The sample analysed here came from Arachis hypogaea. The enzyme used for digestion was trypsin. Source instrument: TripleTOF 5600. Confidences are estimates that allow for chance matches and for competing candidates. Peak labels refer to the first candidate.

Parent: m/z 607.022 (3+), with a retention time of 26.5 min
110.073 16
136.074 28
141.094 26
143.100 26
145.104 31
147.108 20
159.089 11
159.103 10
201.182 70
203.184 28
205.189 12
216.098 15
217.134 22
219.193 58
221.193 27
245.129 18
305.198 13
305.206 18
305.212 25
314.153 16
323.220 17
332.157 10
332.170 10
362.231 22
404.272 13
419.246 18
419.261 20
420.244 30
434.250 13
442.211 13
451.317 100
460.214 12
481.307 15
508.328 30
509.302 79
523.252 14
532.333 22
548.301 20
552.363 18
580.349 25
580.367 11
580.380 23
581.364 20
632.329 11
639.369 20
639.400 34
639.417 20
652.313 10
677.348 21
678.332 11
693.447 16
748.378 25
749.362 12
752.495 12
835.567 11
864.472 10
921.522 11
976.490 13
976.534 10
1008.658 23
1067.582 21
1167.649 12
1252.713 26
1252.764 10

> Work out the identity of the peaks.
451.317 → y1
509.302 → b2
639.400 → y3
305.212 → cleaved tag
580.380 → a3
362.231 → b1
1067.582 → b7
552.363 → y2
481.307 → a2
921.522 → b6-H2O
332.157 → int(PFS)

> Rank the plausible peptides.
[iTRAQ8plex]-GFVPFSQISTK[iTRAQ8plex]
Reliability: 99%
Could also be: none in contention